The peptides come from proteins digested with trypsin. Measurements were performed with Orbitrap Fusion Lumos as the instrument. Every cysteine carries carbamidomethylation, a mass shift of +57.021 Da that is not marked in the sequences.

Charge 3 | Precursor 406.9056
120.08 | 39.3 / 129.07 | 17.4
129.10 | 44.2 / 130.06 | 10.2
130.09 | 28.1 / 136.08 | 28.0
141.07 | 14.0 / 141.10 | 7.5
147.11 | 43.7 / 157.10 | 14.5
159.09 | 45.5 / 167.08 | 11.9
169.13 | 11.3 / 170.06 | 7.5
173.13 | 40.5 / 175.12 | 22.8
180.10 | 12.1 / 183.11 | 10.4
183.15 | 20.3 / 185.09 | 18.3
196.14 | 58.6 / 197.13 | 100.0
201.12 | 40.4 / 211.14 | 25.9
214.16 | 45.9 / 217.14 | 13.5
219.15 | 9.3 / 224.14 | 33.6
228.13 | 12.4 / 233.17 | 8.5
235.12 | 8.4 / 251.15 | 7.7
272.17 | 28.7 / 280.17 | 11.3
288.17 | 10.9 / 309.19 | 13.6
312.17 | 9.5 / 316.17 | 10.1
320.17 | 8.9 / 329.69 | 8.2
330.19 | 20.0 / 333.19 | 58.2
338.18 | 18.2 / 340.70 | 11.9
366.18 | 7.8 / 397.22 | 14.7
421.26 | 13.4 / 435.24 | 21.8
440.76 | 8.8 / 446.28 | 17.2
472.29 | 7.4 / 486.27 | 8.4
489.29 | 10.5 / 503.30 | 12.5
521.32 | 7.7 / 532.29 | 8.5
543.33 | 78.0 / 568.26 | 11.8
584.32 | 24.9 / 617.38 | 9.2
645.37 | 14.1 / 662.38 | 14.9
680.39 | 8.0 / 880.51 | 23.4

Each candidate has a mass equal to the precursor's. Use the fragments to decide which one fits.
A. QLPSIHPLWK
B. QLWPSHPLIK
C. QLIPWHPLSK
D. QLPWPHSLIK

Choice A, QLPSIHPLWK.

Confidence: near certain, 98%
Annotated peaks:
543.33,y4
333.19,y2
214.16,a2
159.09,imm. W
129.10,y1-H2O
147.11,y1
224.14,b2-H2O
272.17,y4++
130.09,y1-NH3
880.51,y7
435.24,int PSIH
338.18,int SIH
446.28,y3
397.22,int PLW
645.37,int PSIHPL
340.70,y5++
489.29,y8++
316.17,y2-NH3
320.17,int SIH-H2O
440.76,y7++
532.29,int PSIHP
329.69,b6-H2O++
680.39,y5
521.32,b5-H2O